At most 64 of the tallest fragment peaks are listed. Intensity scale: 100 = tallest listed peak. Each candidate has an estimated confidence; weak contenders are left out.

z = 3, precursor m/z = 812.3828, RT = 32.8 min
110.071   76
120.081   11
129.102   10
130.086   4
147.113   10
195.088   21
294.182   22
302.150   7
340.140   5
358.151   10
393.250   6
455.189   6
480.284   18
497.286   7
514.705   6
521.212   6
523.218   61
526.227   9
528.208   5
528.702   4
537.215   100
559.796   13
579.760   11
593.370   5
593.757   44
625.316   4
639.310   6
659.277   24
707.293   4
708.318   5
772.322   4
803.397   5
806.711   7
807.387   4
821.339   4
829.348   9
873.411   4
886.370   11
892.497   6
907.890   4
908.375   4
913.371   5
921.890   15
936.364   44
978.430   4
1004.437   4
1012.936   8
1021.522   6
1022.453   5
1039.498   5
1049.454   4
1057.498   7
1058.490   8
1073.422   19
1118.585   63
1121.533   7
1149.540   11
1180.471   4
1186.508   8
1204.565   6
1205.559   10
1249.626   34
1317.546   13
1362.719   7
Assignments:
147.113: y1 +K
294.182: y2 +F
393.250: y3 +V
480.284: y4 +S
593.370: y5 +I
892.497: y8 +NNA
1021.522: y9 +E
1118.585: y10 +P
559.796: y10^2
1249.626: y11 +M
625.316: y11^2
1362.719: y12 +I
1039.498: y17^2
1149.540: y19^2 +GY
195.088: b2 +HG
358.151: b3 +Y
521.212: b4 +Y
707.293: b5 +W
821.339: b6 +N
936.364: b7 +D
1073.422: b8 +H
537.215: b8^2
1186.508: b9 +I
593.757: b9^2
1317.546: b10 +M
659.277: b10^2
772.322: b12^2 +PE
829.348: b13^2 +N
886.370: b14^2 +N
921.890: b15^2 +A
978.430: b16^2 +I
129.102: y1-H2O
130.086: y1-NH3
340.140: b3-H2O
528.208: b8-H2O^2
528.702: b8-NH3^2
913.371: b15-NH3^2
1012.936: b17-H2O^2
908.375: a7
806.711: p-NH3^3
455.189: internal PENN
526.227: internal PENNA
639.310: internal PENNAI
110.071: imm. H
120.081: imm. F
What it could be:
#1 HGYYWNDHIMPENNAISVFK [0.99]
Modifications: none; Formula: C112H155N29O31S; Theoretical neutral mass: 2434.1165 Da; Intensity explained: 81%; Bonds covered: 19 of 19; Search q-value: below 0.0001; Protein match: Amidohydrolase (Celly_0272, F0RH69); Residues: 118-137; Protein's organism: Cellulophaga lytica; Measured neutral mass: 2434.127 Da

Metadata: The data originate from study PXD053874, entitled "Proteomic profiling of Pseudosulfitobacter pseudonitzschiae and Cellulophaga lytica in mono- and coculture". Species listed for the study: Cellulophaga lytica and Pseudosulfitobacter pseudonitzschiae. Cells harvested from RMAR agar plates, lysed in SDS/DTT buffer by sonication, digested using protein aggregation capture on microparticles; nano-LC (nLC1000) Orbitrap Exploris 480 data-dependent MS/MS, label-free quantification with MaxQuant. Peptides were produced with trypsin as the protease. Instrument = Orbitrap Exploris 480; fragmentation = HCD.